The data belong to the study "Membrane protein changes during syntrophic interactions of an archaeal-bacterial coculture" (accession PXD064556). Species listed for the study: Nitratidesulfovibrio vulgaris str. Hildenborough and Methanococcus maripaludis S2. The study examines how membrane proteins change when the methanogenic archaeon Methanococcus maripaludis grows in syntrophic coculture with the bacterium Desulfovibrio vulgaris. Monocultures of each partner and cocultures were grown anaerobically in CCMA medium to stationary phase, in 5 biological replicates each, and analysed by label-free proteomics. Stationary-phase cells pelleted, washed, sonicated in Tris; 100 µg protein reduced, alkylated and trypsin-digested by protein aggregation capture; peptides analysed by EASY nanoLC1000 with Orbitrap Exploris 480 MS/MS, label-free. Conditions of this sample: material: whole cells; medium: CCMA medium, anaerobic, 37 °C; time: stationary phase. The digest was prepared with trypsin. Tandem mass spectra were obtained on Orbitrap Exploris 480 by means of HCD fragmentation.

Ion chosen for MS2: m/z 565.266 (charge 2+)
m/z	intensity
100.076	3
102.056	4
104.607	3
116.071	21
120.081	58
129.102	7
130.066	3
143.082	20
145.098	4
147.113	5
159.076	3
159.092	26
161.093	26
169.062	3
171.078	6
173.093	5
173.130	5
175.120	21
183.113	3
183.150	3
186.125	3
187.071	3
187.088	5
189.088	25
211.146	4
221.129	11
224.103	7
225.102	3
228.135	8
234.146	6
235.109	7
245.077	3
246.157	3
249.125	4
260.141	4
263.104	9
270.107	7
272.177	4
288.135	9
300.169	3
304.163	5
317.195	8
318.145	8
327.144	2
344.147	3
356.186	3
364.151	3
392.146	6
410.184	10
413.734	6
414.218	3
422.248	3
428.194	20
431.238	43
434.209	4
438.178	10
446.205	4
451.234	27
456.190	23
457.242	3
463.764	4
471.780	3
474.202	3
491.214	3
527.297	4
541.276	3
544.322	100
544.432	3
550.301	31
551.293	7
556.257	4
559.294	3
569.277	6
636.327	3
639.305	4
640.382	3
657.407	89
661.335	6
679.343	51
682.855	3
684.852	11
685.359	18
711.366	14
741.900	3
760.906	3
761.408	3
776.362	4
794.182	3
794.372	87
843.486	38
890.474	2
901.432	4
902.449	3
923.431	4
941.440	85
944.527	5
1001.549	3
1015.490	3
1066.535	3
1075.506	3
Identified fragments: 175.120 = y1 +R, 304.163 = y2 +E, 451.234 = y3 +F, 550.301 = y4 +V, 679.343 = y5 +E, 794.372 = y6 +D, 941.440 = y7 +F, 189.088 = b2 +ST, 434.209 = y3-NH3, 661.335 = y5-H2O, 776.362 = y6-H2O, 923.431 = y7-H2O, 171.078 = b2-H2O, 318.145 = b3-H2O, 161.093 = a2, 556.257 = precursor-H2O^2+, 344.147 = DEV internal, 364.151 = TFD internal, 392.146 = FDE internal, 491.214 = FDEV internal, 102.056 = E immonium, 120.081 = F immonium
Candidate peptides:
1. STFDEVFER, almost certain
Theoretical neutral mass: 1128.5088 Da | Intensity explained: 40% | Cleavages seen: 7 of 8 | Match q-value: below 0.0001 | Organism: Nitratidesulfovibrio vulgaris | Measured neutral mass: 1128.517 Da
Another precursor seems to contribute: EGTWLINAAR, 2+, precursor 565.81. Ions: 187.071 = b2, 246.157 = y2, 317.195 = y3, 431.238 = y4, 474.202 = b4, 544.322 = y5, 657.407 = y6, 843.486 = y7